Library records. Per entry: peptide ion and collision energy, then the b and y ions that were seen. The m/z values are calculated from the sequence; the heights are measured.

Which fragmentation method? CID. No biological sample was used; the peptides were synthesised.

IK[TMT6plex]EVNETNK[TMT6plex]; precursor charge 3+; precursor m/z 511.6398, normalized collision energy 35
236.178 2 b2++
245.663 3 y2++
296.187 9 y3++
300.700 6 b3++
350.234 25 b4++
360.708 6 y4++
376.276 45 y1
407.255 24 b5++
417.730 37 y5++
467.264 35 y6++
471.349 58 b2
490.319 100 y2
522.300 16 b7++
531.785 4 y7++
579.322 11 b8++
591.366 67 y3
600.392 27 b3
699.460 47 b4
720.409 16 y4
813.503 6 b5
834.452 30 y5
942.546 3 b6

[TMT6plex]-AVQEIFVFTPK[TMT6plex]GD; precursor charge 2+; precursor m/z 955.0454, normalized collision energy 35
301.207 12 b1
400.276 17 b2
496.784 2 y7++
528.334 19 b3
548.324 6 y3
626.861 6 y9++
645.377 100 y4
657.377 67 b4
746.425 48 y5
770.461 68 b5
804.945 4 y12++
860.016 32 b11++
888.527 32 b12++
893.493 75 y6
917.529 69 b6
992.561 36 y7
1016.598 73 b7
1139.630 64 y8
1163.666 38 b8
1252.714 27 y9
1264.714 33 b9
1381.756 13 y10
1509.815 11 y11
1608.883 8 y12

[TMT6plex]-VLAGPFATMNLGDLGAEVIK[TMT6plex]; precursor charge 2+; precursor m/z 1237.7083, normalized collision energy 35
376.276 45 y1
442.323 22 b2
489.360 27 y2
513.360 40 b3
570.381 16 b4
588.428 31 y3
667.434 24 b5
679.398 3 y11++
717.471 25 y4
744.918 3 y12++
788.508 10 y5
814.502 37 b6
845.529 42 y6
885.540 25 b7
904.495 19 y15++
953.021 12 y16++
958.613 91 y7
981.532 24 y17++
986.587 19 b8
1017.051 15 y18++
1073.640 49 y8
1117.628 22 b9
1130.662 100 y9
1243.746 7 y10
1344.755 28 b11
1357.789 52 y11
1401.776 13 b12
1488.829 25 y12
1516.803 70 b13
1589.877 51 y13
1629.887 21 b14
1660.914 28 y14
1686.909 7 b15
1757.946 13 b16
1807.983 10 y15
1886.988 12 b17
1905.035 37 y16
1962.057 45 y17
1986.057 27 b18

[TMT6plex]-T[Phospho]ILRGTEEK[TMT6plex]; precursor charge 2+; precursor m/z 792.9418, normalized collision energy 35
376.276 20 y1
411.184 5 b1
474.769 2 y6++
476.265 1 b6++
505.318 17 y2
524.268 1 b2
531.311 2 y7++
587.853 14 y8++
605.308 3 b8++
634.361 8 y3
637.352 5 b3
735.409 100 y4
793.453 1 b4
850.475 1 b5
948.531 6 y6
951.523 1 b6
1061.615 11 y7
1080.565 6 b7
1174.699 11 y8
1209.608 7 b8

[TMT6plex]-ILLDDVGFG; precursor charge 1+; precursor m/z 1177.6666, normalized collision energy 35
343.254 4 b1
456.338 12 b2
569.422 9 b3
684.449 37 b4
799.476 100 b5
898.545 43 b6
955.566 31 b7
1102.635 36 b8

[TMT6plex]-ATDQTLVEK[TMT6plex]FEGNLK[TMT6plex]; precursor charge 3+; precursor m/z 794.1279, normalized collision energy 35
301.207 10 b1
302.205 1 y3++
376.276 21 y1
402.255 6 b2
489.360 13 y2
517.282 81 b3
603.403 8 y3
645.341 9 b4
647.400 53 y7++
660.424 48 y4
711.922 28 y8++
722.924 52 b9++
746.388 12 b5
761.456 30 y9++
796.458 4 b10++
817.998 12 y10++
859.472 20 b6
860.980 46 b11++
868.522 16 y11++
889.490 9 b12++
932.551 100 y12++
936.535 28 y6
946.512 43 b13++
958.541 17 b7
990.064 23 y13++
1003.054 26 b14++
1040.588 34 y14++
1087.583 20 b8
1293.793 5 y7
1422.836 6 y8
1521.904 2 y9
1634.988 1 y10
1736.036 1 y11